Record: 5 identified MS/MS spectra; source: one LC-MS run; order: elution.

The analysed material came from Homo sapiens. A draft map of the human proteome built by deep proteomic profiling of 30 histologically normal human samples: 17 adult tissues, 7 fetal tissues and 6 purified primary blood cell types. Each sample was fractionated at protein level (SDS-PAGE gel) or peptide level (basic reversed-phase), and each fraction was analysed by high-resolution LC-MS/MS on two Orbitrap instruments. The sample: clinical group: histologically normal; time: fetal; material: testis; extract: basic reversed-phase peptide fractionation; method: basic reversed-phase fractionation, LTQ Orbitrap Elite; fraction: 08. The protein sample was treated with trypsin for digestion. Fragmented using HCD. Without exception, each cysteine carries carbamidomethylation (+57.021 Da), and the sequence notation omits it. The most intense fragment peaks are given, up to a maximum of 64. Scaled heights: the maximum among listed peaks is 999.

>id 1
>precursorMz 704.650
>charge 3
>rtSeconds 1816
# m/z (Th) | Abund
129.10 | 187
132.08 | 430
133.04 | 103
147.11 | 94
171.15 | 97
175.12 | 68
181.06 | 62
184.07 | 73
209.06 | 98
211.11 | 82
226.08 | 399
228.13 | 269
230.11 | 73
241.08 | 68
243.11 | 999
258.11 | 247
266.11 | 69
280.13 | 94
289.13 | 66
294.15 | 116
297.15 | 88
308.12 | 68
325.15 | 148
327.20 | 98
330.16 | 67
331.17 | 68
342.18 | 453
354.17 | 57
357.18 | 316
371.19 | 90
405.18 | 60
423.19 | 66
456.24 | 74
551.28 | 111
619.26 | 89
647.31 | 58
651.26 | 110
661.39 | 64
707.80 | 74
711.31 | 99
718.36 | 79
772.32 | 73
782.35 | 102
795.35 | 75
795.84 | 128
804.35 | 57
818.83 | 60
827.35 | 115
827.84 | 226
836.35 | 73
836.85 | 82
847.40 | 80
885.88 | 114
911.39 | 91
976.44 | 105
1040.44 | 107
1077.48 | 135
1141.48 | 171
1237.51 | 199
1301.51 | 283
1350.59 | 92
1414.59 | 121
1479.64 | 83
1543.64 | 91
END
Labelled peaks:
- 243.11: b2
- 342.18: b3
- 226.08: b2-NH3
- 357.18: internal VQE
- 1301.51: y10
- 228.13: internal QV
- 258.11: internal QE
- 827.84: y13-NH3(2+)
- 1237.51: y10-CH4SO
- 129.10: y1-H2O
- 1141.48: y9
- 325.15: b3-NH3
- 1077.48: y9-CH4SO
- 1414.59: y11
- 294.15: y2
- 827.35: y13-H2O(2+)
- 885.88: y14(2+)
- 551.28: y4
- 651.26: y10(2+)
- 1040.44: y8
- 976.44: y8-CH4SO
- 133.04: immonium C(cam)
- 782.35: y6
- 711.31: y5
- 327.20: internal QVV
- 147.11: y1
- 1350.59: y11-CH4SO
- 1543.64: y12
- 911.39: y7
- 371.19: internal QEI
- 619.26: y10-CH4SO(2+)
- 1479.64: y12-CH4SO
- 836.85: y13(2+) 13C
- 847.40: y7-CH4SO
- 718.36: y6-CH4SO
- 456.24: internal VVQE
- 707.80: y11(2+)
- 772.32: y12(2+)
- 836.35: y13(2+)
- 230.11: internal QE-CO
- 423.19: y3
- 289.13: internal CK
- 405.18: y3-H2O
- 647.31: y5-CH4SO
- 804.35: y13-CH4SO(2+)
Top candidate: NQVVQEICTEEACKEM(+15.99)K
Confidence in the match: 99%
Chemical formula: C84H142N24O33S3
Share of listed intensity explained: 79%
Bonds covered: 15 of 16
Observed mass: 2110.928 Da

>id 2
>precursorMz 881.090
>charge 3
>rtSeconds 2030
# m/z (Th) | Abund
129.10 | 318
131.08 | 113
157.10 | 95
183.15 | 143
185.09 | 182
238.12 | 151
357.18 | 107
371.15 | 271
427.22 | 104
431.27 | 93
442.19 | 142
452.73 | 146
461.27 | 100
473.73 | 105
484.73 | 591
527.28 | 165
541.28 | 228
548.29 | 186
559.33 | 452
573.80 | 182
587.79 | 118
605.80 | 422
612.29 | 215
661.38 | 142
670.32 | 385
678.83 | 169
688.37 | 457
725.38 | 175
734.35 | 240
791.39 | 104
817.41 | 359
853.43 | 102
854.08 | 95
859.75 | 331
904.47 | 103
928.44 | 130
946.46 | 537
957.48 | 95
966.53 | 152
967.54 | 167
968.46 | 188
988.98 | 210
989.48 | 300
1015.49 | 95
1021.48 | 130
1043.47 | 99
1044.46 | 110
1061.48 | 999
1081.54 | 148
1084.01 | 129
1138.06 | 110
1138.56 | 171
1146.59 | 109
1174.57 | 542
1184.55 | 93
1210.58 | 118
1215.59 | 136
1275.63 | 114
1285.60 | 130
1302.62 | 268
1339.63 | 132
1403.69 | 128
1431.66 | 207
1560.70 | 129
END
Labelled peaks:
- 1061.48: y9
- 484.73: b8(2+)
- 1174.57: y10
- 946.46: y8
- 688.37: y6
- 559.33: y5
- 605.80: b10(2+)
- 670.32: b11(2+)
- 817.41: y7
- 859.75: parent-CH4SO(3+)
- 129.10: y1-H2O
- 1302.62: y11
- 734.35: b12(2+)
- 541.28: b9(2+)
- 612.29: b5
- 1431.66: y12
- 968.46: b8
- 548.29: b5-CH4SO
- 725.38: b6
- 238.12: b4(2+)
- 1081.54: b9
- 661.38: b6-CH4SO
- 1339.63: b11
- 1285.60: y11-NH3
- 928.44: y8-H2O
- 1084.01: y18(2+)
- 1560.70: y13
- 1403.69: b12-CH4SO
- 1210.58: b10
- 587.79: y10(2+)
- 1275.63: b11-CH4SO
- 1044.46: y9-NH3
- 1146.59: b10-CH4SO
- 357.18: internal IQD
- 473.73: y8(2+)
- 427.22: b7(2+)
- 853.43: b7
- 1043.47: y9-H2O
- 1015.49: y17(2+)
- 431.27: y3
Top candidate: KM(+15.99)QAHIQDLEEQLDEEEGARQK
Confidence in the match: 99%
Chemical formula: C108H177N33O42S
Share of listed intensity explained: 73%
Bonds covered: 15 of 21
Observed mass: 2640.248 Da

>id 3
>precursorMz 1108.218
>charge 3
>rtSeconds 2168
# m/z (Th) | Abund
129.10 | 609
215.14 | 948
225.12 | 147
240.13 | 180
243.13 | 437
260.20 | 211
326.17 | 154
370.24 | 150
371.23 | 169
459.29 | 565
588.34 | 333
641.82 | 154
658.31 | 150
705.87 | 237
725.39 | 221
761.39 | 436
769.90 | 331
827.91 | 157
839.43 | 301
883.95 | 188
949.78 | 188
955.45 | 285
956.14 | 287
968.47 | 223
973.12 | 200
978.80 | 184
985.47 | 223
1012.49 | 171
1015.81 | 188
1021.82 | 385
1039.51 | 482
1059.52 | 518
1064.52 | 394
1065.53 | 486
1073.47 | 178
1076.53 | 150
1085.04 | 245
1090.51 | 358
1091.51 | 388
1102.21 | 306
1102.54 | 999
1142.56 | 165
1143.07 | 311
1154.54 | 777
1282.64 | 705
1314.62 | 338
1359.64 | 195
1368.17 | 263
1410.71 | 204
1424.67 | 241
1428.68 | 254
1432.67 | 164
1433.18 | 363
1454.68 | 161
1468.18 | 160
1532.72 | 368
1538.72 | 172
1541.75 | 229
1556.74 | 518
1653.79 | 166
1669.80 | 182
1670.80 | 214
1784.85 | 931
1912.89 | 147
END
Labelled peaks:
- 1102.54: parent-NH3(3+)
- 215.14: a2
- 1784.85: b15
- 1154.54: y10
- 1282.64: y11
- 129.10: y1-H2O
- 459.29: y4
- 1556.74: b13
- 1039.51: y9
- 243.13: b2
- 761.39: y13-NH3(2+)
- 1433.18: b24(2+) 13C
- 1314.62: b11
- 588.34: y5
- 769.90: y13(2+)
- 1102.21: parent-H2O(3+)
- 839.43: y7
- 1368.17: b23(2+)
- 1085.04: b18(2+)
- 705.87: y12(2+)
- 968.47: y8
- 725.39: y6
- 1670.80: b14 13C
- 260.20: y2
- 1410.71: y12
- 1359.64: b23-NH3(2+)
- 883.95: y15(2+)
- 1669.80: b14
- 1073.47: b9
- 1538.72: b13-H2O
- 1012.49: b17-NH3(2+)
- 371.23: y3-NH3
- 1653.79: y14
- 1142.56: b19(2+)
- 1432.67: b24(2+)
- 1468.18: b25(2+)
- 326.17: b3-H2O
- 641.82: y11(2+)
- 370.24: y3-H2O
- 1076.53: b18-NH3(2+)
- 225.12: b2-H2O
- 1912.89: b16
Top candidate: ELTDEEAERLQLEIDQKKDAENHEAQLK
Confidence in the match: 99%
Chemical formula: C139H228N40O54
Share of listed intensity explained: 70%
Bonds covered: 17 of 27
Observed mass: 3321.632 Da

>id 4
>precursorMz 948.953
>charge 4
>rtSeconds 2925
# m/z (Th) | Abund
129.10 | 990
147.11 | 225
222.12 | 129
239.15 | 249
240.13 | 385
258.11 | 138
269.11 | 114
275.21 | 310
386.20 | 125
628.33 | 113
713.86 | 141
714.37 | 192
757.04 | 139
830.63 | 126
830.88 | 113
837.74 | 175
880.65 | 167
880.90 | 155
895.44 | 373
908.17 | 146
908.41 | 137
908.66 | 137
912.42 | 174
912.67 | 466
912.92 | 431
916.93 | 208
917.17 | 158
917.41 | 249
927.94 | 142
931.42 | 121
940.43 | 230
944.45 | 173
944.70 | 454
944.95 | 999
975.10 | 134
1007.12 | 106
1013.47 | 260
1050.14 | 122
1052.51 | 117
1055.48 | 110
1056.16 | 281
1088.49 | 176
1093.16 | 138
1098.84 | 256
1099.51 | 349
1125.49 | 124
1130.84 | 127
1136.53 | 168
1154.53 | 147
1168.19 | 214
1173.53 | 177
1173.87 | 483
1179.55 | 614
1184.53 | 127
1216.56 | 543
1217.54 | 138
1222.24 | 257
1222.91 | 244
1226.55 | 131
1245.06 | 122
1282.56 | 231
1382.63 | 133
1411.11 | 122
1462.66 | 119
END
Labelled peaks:
- 944.95: parent-NH3(4+) 13C
- 129.10: y1-H2O
- 1179.55: y28(3+)
- 1173.87: b28(3+) 13C
- 944.70: parent-NH3(4+)
- 240.13: b2-NH3
- 275.21: y2
- 1013.47: b8-NH3
- 1222.24: y29(3+)
- 1098.84: y26(3+)
- 239.15: b2-H2O
- 1282.56: b10
- 147.11: y1
- 916.93: y29(4+)
- 714.37: y11(2+) 13C
- 1173.53: b28(3+)
- 837.74: y20(3+)
- 944.45: parent-H2O(4+)
- 1136.53: y27(3+)
- 917.17: y29(4+) 13C
- 713.86: y11(2+)
- 757.04: y18(3+)
- 975.10: y23(3+)
- 386.20: b3
- 628.33: b5
Top candidate: KQELEEICHDLEARVEEEEERCQHLQAEKK
Confidence in the match: 90%
Chemical formula: C156H254N48O58S2
Share of listed intensity explained: 51%
Bonds covered: 11 of 29
Observed mass: 3791.783 Da

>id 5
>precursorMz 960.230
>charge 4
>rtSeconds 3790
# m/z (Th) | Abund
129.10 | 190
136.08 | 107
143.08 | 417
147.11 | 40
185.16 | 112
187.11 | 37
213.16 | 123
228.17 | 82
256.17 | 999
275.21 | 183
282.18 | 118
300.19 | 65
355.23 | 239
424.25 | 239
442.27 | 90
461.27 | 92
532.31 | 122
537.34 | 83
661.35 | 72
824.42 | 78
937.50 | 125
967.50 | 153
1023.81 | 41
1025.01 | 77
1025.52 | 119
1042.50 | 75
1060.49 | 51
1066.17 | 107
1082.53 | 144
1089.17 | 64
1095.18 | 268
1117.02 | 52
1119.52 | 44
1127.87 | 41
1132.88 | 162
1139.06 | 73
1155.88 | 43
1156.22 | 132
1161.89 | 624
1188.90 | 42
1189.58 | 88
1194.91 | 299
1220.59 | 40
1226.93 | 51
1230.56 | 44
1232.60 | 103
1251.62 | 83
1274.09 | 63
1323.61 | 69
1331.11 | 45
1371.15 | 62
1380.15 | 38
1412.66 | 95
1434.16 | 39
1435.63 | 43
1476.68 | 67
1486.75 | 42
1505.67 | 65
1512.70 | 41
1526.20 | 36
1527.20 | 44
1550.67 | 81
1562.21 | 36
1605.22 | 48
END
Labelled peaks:
- 256.17: b2
- 1161.89: y32(3+)
- 143.08: b1
- 1194.91: y33(3+)
- 1095.18: y30(3+)
- 355.23: b3
- 424.25: b4-H2O
- 129.10: y1-H2O
- 275.21: y2
- 1132.88: y31(3+)
- 967.50: y17(2+)
- 1082.53: y19(2+)
- 937.50: y8
- 213.16: internal LV
- 532.31: y5
- 1025.52: y18(2+) 13C
- 282.18: internal LVS-H2O
- 185.16: internal LV-CO
- 1066.17: y29(3+)
- 136.08: immonium Y
- 1232.60: y34(3+)
- 461.27: y4
- 442.27: b4
- 537.34: b5-H2O
- 1251.62: y11
- 228.17: a2
- 824.42: y7
- 1025.01: y18(2+)
- 1042.50: y28(3+)
- 1139.06: y20(2+)
- 661.35: y6
- 1476.68: y13-H2O
- 300.19: internal LVS
- 147.11: y1
- 187.11: internal VS
Top candidate: (+43.01)-VLVSLSAGGRDEGNYLDDALVRQDAQDLYEAGEKK
Confidence in the match: 99%
Chemical formula: C163H261N47O60
Share of listed intensity explained: 79%
Bonds covered: 19 of 34
Observed mass: 3836.891 Da